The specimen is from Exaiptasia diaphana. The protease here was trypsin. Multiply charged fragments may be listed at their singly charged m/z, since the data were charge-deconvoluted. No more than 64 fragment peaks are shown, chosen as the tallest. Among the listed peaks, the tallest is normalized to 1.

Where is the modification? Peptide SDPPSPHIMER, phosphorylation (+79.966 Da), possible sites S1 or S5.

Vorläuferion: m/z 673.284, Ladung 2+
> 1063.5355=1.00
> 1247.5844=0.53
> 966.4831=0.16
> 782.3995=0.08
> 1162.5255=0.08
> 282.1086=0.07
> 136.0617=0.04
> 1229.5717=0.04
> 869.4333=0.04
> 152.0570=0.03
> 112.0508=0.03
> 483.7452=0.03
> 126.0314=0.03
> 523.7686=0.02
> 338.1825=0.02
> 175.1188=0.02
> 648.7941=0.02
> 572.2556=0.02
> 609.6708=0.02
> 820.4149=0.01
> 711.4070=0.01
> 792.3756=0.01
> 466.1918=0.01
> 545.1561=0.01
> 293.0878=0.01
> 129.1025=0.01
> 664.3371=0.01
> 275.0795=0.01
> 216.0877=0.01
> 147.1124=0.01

The modification sits at S1, so the peptide is S(+79.97)DPPSPHIMER. ion(s): y7 at 869.4333, y8 at 966.4831 and y9 at 1063.5355 | fits: S1 | does not fit: S5.

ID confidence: almost certain
Interpreted peaks: y1 at 175.1188, b3-H3PO4 at 282.1086, b5-H3PO4 at 466.1918, y8++ at 483.7452, y6 at 782.3995, y7 at 869.4333, y8 at 966.4831, y9 at 1063.5355